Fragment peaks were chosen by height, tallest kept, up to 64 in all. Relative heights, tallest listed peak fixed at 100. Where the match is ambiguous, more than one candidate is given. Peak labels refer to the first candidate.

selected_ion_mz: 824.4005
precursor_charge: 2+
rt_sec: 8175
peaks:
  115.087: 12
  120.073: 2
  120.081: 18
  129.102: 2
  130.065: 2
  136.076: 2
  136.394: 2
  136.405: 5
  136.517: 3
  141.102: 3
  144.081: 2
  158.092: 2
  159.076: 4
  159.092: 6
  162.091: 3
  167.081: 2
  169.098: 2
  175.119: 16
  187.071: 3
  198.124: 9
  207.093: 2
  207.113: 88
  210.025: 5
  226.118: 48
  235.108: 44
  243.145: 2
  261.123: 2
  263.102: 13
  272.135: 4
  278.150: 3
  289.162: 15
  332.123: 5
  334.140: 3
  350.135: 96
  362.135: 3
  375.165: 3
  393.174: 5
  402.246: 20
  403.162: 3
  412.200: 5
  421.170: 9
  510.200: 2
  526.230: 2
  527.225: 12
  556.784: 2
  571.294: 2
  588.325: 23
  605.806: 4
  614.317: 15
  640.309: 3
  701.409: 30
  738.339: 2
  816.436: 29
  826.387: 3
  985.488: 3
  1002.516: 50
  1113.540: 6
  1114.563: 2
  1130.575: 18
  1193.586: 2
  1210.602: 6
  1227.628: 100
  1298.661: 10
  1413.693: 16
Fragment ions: 175.12 -> y1, 289.16 -> y2, 402.25 -> y3, 588.33 -> y4, 701.41 -> y5, 816.44 -> y6, 1002.52 -> y7, 1130.58 -> y8, 1227.63 -> y9, 614.32 -> y9++, 1298.66 -> y10, 1413.69 -> y11, 235.11 -> b2, 350.14 -> b3, 421.17 -> b4, 158.09 -> y1-NH3, 272.14 -> y2-NH3, 571.29 -> y4-NH3, 985.49 -> y7-NH3, 1113.54 -> y8-NH3, 556.78 -> y8-H2O++, 1210.60 -> y9-NH3, 605.81 -> y9-NH3++, 332.12 -> b3-H2O, 403.16 -> b4-H2O, 207.11 -> a2, 393.17 -> a4, 141.10 -> AP-CO internal, 159.08 -> DA-CO internal, 169.10 -> AP internal, 187.07 -> DA internal, 198.12 -> PQ-CO internal, 226.12 -> PQ internal, 263.10 -> FD internal, 334.14 -> FDA internal, 412.20 -> PQW internal, 527.23 -> PQWD internal, 640.31 -> PQWDL internal, 826.39 -> PQWDLW internal, 120.08 -> imm(F), 159.09 -> imm(W)
Candidate: SFDAPQWDLWLNR [99%]
Modifications: none | Mass error: +1.4 ppm | Matched intensity: 91% | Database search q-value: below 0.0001 | From protein: Chromosome passenger complex (CPC) protein INCENP N terminal (LtaPh_3539500, A0A640KUY9) | Protein's organism: Leishmania tarentolae | Neutral mass: 1646.786 Da

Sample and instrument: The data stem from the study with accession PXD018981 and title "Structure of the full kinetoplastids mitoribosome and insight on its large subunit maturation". Species in the dataset: Leishmania tarentolae and Trypanosoma cruzi cruzi. The digest was prepared with trypsin. The instrument was Q Exactive, and the fragmentation method was HCD.